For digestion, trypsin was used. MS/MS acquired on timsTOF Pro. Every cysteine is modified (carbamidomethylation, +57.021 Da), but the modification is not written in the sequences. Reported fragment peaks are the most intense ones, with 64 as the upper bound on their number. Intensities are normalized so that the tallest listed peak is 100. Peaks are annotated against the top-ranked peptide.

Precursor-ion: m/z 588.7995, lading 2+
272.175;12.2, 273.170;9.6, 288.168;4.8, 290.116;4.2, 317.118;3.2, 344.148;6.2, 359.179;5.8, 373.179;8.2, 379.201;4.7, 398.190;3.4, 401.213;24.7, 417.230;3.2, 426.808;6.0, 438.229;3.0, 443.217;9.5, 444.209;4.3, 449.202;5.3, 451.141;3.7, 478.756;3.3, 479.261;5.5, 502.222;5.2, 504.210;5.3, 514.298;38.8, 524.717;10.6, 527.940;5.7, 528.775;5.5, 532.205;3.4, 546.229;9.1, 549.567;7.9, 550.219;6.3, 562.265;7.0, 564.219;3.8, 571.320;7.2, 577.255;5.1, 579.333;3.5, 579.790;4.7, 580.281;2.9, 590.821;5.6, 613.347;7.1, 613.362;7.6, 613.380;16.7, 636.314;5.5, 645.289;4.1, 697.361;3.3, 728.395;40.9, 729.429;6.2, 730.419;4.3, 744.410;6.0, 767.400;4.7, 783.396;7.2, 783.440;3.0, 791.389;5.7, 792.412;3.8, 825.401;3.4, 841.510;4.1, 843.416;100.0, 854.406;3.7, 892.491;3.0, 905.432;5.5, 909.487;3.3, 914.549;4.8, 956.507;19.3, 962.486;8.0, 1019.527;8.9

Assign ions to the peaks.
272.175 y2
401.213 y3
514.298 y4
613.362 y5
728.395 y6
843.416 y7
956.507 y8
478.756 y8 2+
449.202 b4
564.219 b5
905.432 b8
825.401 y7-H2O
546.229 b5-H2O
645.289 b6-H2O
579.790 precursor-H2O 2+
580.281 precursor-NH3 2+
344.148 internal IDD

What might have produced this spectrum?
GYIDDVIEPR
How sure: confident, 99%
Not ruled out: none in contention

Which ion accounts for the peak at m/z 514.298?
At m/z 514.298 the ion is y4, which denotes the last 4 residues (IEPR), charge 1+.